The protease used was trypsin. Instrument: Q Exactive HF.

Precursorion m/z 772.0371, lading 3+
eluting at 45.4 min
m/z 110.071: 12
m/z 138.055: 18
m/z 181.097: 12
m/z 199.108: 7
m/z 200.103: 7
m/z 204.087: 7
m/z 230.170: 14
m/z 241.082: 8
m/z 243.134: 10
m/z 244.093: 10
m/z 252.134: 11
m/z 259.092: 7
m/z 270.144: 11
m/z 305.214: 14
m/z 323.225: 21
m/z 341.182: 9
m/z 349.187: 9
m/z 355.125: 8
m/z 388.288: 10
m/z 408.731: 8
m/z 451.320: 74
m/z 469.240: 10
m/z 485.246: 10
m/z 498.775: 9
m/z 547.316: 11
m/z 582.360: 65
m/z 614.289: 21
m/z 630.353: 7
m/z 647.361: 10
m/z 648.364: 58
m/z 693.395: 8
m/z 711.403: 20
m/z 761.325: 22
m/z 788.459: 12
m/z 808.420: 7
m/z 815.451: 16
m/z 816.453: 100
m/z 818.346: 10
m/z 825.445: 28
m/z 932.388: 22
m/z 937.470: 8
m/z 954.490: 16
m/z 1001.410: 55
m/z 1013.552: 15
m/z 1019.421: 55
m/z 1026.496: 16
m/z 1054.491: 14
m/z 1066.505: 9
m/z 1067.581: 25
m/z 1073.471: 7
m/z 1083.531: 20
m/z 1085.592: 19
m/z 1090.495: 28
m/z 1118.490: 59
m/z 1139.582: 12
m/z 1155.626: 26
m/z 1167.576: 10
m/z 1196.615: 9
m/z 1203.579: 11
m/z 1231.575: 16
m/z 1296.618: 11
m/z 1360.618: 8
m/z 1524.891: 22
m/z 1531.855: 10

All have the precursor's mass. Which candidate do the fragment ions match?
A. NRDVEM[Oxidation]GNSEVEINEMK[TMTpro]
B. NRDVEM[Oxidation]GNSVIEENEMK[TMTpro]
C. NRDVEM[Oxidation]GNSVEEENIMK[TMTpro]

NRDVEM[Oxidation]GNSVIEENEMK[TMTpro], candidate B. Matched b and y fragment ions: 11 for A, 16 for B and 11 for C.

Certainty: 99%
Identified fragments:
| m/z | ion |
|---|---|
| 241.082 | internal EE-H2O |
| 243.134 | internal IE |
| 244.093 | internal EN |
| 259.092 | internal EE |
| 305.214 | intact tag |
| 451.320 | y1+ |
| 485.246 | b4+ |
| 582.360 | y2+ |
| 614.289 | b5+ |
| 693.395 | y3-H2O+ |
| 711.403 | y3+ |
| 761.325 | b6+ |
| 808.420 | y4-NH3+ |
| 818.346 | b7+ |
| 825.445 | y4+ |
| 932.388 | b8+ |
| 937.470 | y5-NH3+ |
| 954.490 | y5+ |
| 1001.410 | b9-H2O+ |
| 1019.421 | b9+ |
| 1054.491 | b10-CH4SO+ |
| 1066.505 | y6-NH3+ |
| 1083.531 | y6+ |
| 1090.495 | a10+ |
| 1118.490 | b10+ |
| 1167.576 | b11-CH4SO+ |
| 1196.615 | y7+ |
| 1203.579 | a11+ |
| 1231.575 | b11+ |
| 1296.618 | b12-CH4SO+ |
| 1360.618 | b12+ |